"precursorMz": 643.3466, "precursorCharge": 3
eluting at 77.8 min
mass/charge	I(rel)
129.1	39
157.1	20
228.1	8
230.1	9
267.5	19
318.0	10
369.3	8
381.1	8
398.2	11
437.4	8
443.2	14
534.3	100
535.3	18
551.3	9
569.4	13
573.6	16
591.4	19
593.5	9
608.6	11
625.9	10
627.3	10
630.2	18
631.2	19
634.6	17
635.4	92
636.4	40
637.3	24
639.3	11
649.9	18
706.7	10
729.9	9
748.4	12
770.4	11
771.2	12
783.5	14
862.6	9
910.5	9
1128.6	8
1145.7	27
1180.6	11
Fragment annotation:
534.3,y4
635.4,y5
748.4,y6
862.6,y7
1145.7,y10
573.6,y10 2+
630.2,y11 2+
157.1,b1
443.2,b4
783.5,b7
1180.6,b11
1128.6,y10-NH3
369.3,b3-NH3
129.1,a1
535.3,y4 13C
636.4,y5 13C
Best candidate: [Carbamyl]-LNDGVKLPDANITPVYR
How sure: very likely
Modifications: carbamylation on the N-terminus; Chemical formula: C85H138N24O27; Theoretical neutral mass: 1927.0163 Da; Explained intensity: 60%; Bond coverage: 8 of 16; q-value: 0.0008; Neutral mass: 1927.018 Da; Stretches of unproven order: N2-G4, V5-K6, P8-A10, P14-R17

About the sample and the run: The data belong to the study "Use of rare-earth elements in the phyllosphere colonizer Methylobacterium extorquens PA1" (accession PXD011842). organism=Methylorubrum extorquens PA1. Sample conditions: strain: PA1; material: bacterial cells; setting: in planta (Arabidopsis thaliana phyllosphere). The digest was prepared with trypsin. Fragmentation was carried out by HCD, with Orbitrap Fusion as the instrument. The fragment scans are low resolution (about ±0.5 m/z).